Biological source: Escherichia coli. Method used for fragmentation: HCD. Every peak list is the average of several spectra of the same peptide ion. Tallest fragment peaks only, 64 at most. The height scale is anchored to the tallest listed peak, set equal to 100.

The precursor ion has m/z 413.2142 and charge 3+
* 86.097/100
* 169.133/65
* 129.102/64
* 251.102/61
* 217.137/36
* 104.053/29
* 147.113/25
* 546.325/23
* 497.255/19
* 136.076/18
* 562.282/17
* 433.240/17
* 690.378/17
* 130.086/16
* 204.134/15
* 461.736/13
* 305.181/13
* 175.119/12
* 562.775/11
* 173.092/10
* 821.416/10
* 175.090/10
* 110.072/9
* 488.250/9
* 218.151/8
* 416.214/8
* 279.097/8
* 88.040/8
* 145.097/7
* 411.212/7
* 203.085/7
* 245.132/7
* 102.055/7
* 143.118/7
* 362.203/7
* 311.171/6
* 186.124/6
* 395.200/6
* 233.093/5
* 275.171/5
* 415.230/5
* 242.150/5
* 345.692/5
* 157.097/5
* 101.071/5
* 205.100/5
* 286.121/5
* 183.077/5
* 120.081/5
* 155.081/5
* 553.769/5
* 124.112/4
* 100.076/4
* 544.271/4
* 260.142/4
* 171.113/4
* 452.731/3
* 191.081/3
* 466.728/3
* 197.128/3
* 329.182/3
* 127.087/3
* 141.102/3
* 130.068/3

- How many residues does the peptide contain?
  It has 12 residues.

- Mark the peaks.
  y1 +K at 147.11, y2 +G at 204.13, y3 +A at 275.17, y4 +S at 362.20, y5 +A at 433.24, y6 +E at 562.28, y7 +K at 690.38, y7²⁺ at 345.69, y8 +M at 821.42, y8²⁺ at 411.21, y9²⁺ +T at 461.74, y10²⁺ +A at 497.26, y11²⁺ +M at 562.78, b2 +LM at 245.13, y1-H2O at 129.10, y1-NH3 at 130.09, y2-H2O at 186.12, y4-NH3²⁺ at 173.09, y5-H2O at 415.23, y5-NH3 at 416.21, y6-H2O at 544.27, y9-H2O²⁺ at 452.73, y10-H2O²⁺ at 488.25, y11-H2O²⁺ at 553.77, a2 at 217.14, int(MA-CO) at 175.09, int(MA) at 203.09, int(TM-CO) at 205.10, int(TM) at 233.09, int(MK) at 260.14, int(KEA-H2O) at 311.17, int(KEA) at 329.18, imm(L/I) at 86.10, imm(E) at 102.06, imm(M) at 104.05

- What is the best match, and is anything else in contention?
  LMATMKEASAGK
Chance of being right: 99%
Lower-ranked matches: n/a

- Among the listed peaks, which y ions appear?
  y1, y2, y3, y4, y5, y6, y7, y8, y9, y10 and y11.

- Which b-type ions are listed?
  b2.

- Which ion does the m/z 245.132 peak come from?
  That's b2 at m/z 245.132, in other words the first 2 residues (LM), charge 1+.

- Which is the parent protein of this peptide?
  Large ribosomal subunit protein uL10 (rplJ, P0A7J3), residues 139 to 150.